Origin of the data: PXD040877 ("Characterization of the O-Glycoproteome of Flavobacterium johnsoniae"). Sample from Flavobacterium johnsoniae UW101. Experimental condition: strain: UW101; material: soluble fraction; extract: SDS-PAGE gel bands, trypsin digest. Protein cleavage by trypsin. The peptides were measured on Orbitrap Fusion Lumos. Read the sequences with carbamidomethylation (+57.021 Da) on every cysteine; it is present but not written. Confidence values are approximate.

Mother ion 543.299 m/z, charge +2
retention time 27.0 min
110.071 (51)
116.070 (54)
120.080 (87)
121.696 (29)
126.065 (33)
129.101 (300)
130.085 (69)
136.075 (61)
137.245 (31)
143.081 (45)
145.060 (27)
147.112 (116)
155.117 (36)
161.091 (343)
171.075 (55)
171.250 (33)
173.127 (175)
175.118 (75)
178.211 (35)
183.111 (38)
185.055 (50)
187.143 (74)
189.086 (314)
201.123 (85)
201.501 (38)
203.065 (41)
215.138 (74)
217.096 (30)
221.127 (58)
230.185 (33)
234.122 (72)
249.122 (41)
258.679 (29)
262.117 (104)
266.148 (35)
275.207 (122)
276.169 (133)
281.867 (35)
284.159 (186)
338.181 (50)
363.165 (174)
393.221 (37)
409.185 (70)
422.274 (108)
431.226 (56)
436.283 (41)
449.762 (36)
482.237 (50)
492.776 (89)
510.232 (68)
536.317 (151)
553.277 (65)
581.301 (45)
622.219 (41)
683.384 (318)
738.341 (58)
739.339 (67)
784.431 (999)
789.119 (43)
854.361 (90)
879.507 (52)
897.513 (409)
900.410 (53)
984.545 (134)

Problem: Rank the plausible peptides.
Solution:
#1 TSITFNFKK, probability 99%

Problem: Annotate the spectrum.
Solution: 147.112 is y1+, 275.207 is y2+, 422.274 is y3+, 536.317 is y4+, 683.384 is y5+, 784.431 is y6+, 897.513 is y7+, 984.545 is y8+, 492.776 is y8++, 189.086 is b2+, 129.101 is y1-H2O+, 130.085 is y1-NH3+, 879.507 is y7-H2O+, 171.075 is b2-H2O+, 284.159 is b3-H2O+, 161.091 is a2+, 173.127 is SI-CO internal, 183.111 is SI-H2O internal, 187.143 is IT-CO internal, 201.123 is SI internal, 215.138 is IT internal, 221.127 is TF-CO internal, 234.122 is FN-CO internal, 249.122 is TF internal, 262.117 is FN internal, 276.169 is FK internal, 363.165 is TFN internal, 409.185 is FNF internal, 510.232 is TFNF internal, 120.080 is imm. F

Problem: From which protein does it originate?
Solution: MEROPS peptidase family M16 (Fjoh_3941, A5FCX5), residues 280 to 288.

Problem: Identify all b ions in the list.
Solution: b2.